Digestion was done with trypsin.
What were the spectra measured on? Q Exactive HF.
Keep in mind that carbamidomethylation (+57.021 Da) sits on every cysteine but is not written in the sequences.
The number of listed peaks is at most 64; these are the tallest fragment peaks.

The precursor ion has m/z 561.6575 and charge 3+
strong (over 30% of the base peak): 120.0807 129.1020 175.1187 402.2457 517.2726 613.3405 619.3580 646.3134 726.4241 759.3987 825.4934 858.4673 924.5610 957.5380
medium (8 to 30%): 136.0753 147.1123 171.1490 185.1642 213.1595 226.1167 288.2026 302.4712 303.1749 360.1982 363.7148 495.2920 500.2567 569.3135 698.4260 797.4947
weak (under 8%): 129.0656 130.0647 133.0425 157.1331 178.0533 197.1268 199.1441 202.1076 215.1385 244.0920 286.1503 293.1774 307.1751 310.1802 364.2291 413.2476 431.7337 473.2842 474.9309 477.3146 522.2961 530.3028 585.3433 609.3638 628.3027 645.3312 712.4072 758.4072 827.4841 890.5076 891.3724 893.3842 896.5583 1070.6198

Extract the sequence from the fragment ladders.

With m/z 561.6575 and charge 3+, the precursor has a neutral mass of 1681.951 Da.

y ladder, starting at 19.018 for water plus a proton, read from the C-terminus:
y1 175.1187: +156.1009 = R
y2 303.1749: +128.0562 = Q
y3 402.2457: +99.0708 = V
y4 517.2726: +115.0269 = maybe D
y5 646.3134: +129.0408 = E
y6 759.3987: +113.0853 = L/I
y7 858.4673: +99.0686 = V
y8 957.5380: +99.0707 = V
y9 1070.6198: +113.0818 = L/I
Last y ion to whole peptide (MH+): 612.34 = an unread stretch

Series: b; read from: N-terminus; start: a proton (1.007):
b? 500.2567: +499.2494 = an unread stretch
b? 613.3405: +113.0838 = L/I
b? 726.4241: +113.0836 = L/I
b? 825.4934: +99.0693 = V
b? 924.5610: +99.0676 = V

The steps fix [gap 499.2494]LLVVLE[gap 115.0269]VQR, where a mass stands for residues that they leave open. Any L could be I.

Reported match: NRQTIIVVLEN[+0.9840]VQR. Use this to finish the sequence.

Gap 499.2494 -> NRQT (499.250)
Gap 115.0269 -> N[+0.9840] (115.027)
The peptide's calculated mass is 1681.948 Da.

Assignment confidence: almost certain
Fragment ions:
* 171.1490 = int VV-CO
* 175.1187 = y1
* 185.1642 = int IV-CO
* 197.1268 = int TI-H2O
* 199.1441 = int VV
* 213.1595 = int IV
* 215.1385 = int TI
* 286.1503 = y2-NH3
* 303.1749 = y2
* 307.1751 = b5(2+)
* 363.7148 = b6(2+)
* 402.2457 = y3
* 413.2476 = b7(2+)
* 500.2567 = b4
* 517.2726 = y4
* 585.3433 = a5
* 613.3405 = b5
* 628.3027 = y5-H2O
* 646.3134 = y5
* 698.4260 = a6
* 726.4241 = b6
* 759.3987 = y6
* 797.4947 = a7
* 825.4934 = b7
* 858.4673 = y7
* 924.5610 = b8
* 957.5380 = y8
* 1070.6198 = y9